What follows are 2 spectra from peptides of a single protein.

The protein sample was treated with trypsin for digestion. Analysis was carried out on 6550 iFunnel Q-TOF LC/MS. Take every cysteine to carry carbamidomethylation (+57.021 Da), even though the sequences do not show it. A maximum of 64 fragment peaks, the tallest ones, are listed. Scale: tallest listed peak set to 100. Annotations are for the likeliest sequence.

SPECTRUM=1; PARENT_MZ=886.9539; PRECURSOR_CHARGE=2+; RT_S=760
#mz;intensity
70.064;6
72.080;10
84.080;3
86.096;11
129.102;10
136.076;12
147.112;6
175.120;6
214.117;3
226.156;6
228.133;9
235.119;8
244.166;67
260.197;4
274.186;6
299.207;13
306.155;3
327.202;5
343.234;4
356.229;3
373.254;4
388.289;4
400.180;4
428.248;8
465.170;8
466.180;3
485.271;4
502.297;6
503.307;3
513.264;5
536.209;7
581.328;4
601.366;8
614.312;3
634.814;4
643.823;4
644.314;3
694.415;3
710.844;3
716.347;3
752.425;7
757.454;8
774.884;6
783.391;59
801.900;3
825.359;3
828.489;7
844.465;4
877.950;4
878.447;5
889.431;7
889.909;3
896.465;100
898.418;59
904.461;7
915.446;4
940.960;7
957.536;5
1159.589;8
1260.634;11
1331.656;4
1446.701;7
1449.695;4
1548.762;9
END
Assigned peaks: y1 (175.120), y2 (274.186), y3 (373.254), y4 (502.297), y5 (601.366), y7 (757.454), y8 (828.489), y9 (957.536), y11 (1159.589), y12 (1260.634), y14 (1446.701), y16++ (801.900), b3 (228.133), b4 (327.202), b6 (513.264), b7 (614.312), y3-NH3 (356.229), y4-NH3 (485.271), a4 (299.207), prec-H2O++ (877.950), prec-NH3++ (878.447), int GGV (214.117), imm(V) (72.080), imm(L/I) (86.096)
Ranked matches: {"IGGVGETSDEAGVVEVVR": "near certain"}

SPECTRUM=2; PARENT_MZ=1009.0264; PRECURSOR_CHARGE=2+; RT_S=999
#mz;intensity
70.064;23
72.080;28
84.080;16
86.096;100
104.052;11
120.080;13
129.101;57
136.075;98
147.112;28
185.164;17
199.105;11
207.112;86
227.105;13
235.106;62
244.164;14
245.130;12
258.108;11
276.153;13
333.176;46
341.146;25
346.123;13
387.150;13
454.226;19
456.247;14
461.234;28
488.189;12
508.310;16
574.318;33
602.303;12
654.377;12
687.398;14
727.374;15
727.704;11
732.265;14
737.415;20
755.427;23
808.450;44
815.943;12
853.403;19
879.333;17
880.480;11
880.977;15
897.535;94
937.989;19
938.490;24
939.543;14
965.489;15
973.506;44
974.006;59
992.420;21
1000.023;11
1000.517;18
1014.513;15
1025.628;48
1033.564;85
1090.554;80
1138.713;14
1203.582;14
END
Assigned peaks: y1 (147.112), y2 (276.153), y3 (333.176), y4 (461.234), y5 (574.318), y6 (687.398), y8 (897.535), y9 (1025.628), y10 (1138.713), y14++ (815.943), y15++ (880.480), y16++ (937.989), y17++ (973.506), b3 (258.108), b4 (387.150), b5 (488.189), b7 (732.265), b8 (879.333), b9 (992.420), y1-H2O (129.101), prec-H2O++ (1000.023), prec-NH3++ (1000.517), int DET (346.123), imm(P) (70.064), imm(K-NH3) (84.080), imm(L/I) (86.096), imm(F) (120.080), y15++ isotope (880.977), y16++ isotope (938.490), y17++ isotope (974.006)
Ranked matches: {"AADETDEFLKPIILQGEK": "near certain"}

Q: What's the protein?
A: 2,3-bisphosphoglycerate-independent phosphoglycerate mutase (ipgm-1, G5EFZ1, Caenorhabditis elegans).

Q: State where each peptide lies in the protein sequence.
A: IGGVGETSDEAGVVEVVR (231-248), AADETDEFLKPIILQGEK (252-269).

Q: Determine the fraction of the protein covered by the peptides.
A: Of the 539 residues in the protein, the peptides cover 36, or 7%.